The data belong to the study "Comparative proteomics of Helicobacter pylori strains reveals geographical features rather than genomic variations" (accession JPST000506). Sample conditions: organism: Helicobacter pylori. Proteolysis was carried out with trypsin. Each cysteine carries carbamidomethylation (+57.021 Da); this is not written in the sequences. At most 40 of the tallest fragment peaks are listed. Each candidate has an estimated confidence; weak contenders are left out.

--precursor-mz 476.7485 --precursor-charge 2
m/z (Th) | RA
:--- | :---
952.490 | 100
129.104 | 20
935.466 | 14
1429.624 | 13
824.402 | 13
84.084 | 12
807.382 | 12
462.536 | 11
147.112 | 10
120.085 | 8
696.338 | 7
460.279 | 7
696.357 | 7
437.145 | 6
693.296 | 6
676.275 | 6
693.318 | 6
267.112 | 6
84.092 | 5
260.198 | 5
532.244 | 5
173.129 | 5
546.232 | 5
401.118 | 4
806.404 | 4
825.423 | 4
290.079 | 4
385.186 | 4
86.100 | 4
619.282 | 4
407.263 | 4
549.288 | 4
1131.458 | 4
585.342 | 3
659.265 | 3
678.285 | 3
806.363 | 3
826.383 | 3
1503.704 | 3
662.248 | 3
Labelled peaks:
147.112: y1
260.198: y2
407.263: y3
696.338: y5
824.402: y6
546.232: b4
693.296: b5
129.104: y1-H2O
807.382: y6-NH3
676.275: b5-NH3
952.490: prec
Likeliest peptide: KQCEFIK [98%]
Mods: only the fixed ones | Precursor mass error: -2.5 ppm | Explained intensity: 53% | Backbone bonds with an ion: 5 of 6 | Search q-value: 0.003 | From protein: DEAD-box ATP-dependent RNA helicase RhpA (rhpA, O25029) | Organism: Helicobacter pylori | Neutral mass: 951.482 Da | Order not fixed by the main ion series: C3-E4